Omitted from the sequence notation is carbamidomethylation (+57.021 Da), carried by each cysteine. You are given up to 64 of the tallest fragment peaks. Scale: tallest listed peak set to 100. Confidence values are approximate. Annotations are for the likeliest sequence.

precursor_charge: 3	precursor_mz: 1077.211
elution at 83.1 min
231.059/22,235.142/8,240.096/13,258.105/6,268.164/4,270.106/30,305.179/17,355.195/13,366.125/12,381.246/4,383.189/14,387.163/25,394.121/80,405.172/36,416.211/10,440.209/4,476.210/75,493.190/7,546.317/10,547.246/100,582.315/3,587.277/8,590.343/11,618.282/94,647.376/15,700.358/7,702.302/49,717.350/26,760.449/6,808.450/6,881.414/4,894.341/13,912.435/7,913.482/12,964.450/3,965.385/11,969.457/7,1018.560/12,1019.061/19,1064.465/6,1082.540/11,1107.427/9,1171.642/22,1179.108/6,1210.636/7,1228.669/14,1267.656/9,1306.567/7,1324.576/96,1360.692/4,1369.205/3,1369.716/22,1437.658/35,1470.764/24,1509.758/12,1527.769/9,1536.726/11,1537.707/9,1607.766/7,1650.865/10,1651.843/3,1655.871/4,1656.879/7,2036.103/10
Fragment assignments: none made
Best candidate: no peptide assigned
Precursor neutral mass: 3228.611 Da

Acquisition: The analysed material came from Phaeodactylum tricornutum. Enzyme used for proteolysis: trypsin. MS/MS acquired on Q Exactive Plus.